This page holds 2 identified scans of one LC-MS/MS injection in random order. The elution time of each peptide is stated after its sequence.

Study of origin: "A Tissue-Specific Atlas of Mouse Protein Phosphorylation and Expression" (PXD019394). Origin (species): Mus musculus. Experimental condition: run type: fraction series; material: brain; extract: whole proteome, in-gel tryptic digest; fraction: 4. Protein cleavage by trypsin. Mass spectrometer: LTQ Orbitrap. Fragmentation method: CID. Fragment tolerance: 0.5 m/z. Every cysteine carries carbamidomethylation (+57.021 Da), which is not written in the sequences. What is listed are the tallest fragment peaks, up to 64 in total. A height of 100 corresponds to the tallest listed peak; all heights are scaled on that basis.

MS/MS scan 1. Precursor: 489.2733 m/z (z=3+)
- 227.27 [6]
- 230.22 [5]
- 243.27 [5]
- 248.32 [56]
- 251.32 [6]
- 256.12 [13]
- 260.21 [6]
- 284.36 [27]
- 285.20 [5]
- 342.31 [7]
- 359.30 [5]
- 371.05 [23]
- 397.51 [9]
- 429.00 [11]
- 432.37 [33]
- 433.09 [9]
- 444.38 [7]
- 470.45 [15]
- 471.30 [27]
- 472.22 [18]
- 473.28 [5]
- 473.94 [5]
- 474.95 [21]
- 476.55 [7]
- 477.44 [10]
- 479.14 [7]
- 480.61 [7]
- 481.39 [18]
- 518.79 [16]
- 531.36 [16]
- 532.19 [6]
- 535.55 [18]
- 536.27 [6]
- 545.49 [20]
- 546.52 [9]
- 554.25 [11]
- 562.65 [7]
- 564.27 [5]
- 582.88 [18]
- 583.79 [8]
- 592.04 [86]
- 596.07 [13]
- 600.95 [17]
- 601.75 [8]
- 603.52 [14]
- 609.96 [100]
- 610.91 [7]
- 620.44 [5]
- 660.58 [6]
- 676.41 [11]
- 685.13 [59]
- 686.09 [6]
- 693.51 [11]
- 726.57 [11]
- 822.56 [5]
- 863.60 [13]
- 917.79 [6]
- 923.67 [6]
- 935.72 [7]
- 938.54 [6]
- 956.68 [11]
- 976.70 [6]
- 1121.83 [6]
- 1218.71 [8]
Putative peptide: PWILTDHILETK (confident)
Explained peaks:
* 248.32 = y2
* 603.52 = y5
* 371.05 = y6²⁺
* 956.68 = y8
* 479.14 = y8²⁺
* 535.55 = y9²⁺
* 592.04 = y10²⁺
* 685.13 = y11²⁺
* 284.36 = b2
* 726.57 = b6
* 863.60 = b7
* 432.37 = b7²⁺
* 976.70 = b8
* 545.49 = b9²⁺
* 1218.71 = b10
* 609.96 = b10²⁺
* 660.58 = b11²⁺
* 230.22 = y2-H2O
* 359.30 = y3-H2O
* 600.95 = b10-H2O²⁺
Recorded at 69.0 min

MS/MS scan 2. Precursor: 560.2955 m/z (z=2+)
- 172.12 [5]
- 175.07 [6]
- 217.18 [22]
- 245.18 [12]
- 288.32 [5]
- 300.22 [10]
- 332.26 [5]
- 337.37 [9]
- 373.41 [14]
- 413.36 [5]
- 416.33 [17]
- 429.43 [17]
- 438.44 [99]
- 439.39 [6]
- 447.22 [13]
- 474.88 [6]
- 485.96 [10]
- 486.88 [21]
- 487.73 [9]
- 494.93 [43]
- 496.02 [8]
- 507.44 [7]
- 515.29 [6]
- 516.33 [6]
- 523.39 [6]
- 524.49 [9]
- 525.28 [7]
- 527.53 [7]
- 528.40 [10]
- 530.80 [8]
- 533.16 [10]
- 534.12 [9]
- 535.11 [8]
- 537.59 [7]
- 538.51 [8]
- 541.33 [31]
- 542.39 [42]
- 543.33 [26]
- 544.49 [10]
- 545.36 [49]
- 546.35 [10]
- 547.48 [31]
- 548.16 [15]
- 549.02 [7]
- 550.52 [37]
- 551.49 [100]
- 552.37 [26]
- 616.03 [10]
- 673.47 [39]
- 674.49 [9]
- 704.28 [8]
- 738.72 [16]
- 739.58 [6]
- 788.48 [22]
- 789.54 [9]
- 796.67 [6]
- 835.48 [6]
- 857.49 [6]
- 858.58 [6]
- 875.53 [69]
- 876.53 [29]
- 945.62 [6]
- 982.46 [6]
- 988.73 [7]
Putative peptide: MLSDKEQLR (confident)
Explained peaks:
* 175.07 = y1
* 288.32 = y2
* 416.33 = y3
* 545.36 = y4
* 673.47 = y5
* 337.37 = y5²⁺
* 788.48 = y6
* 875.53 = y7
* 438.44 = y7²⁺
* 988.73 = y8
* 494.93 = y8²⁺
* 245.18 = b2
* 332.26 = b3
* 447.22 = b4
* 704.28 = b6
* 945.62 = b8
* 857.49 = y7-H2O
* 858.58 = y7-NH3
* 485.96 = y8-H2O²⁺
* 217.18 = a2
* 551.49 = precursor-H2O²⁺
* 546.35 = y4 isotope
* 674.49 = y5 isotope
* 789.54 = y6 isotope
* 876.53 = y7 isotope
Recorded at 26.5 min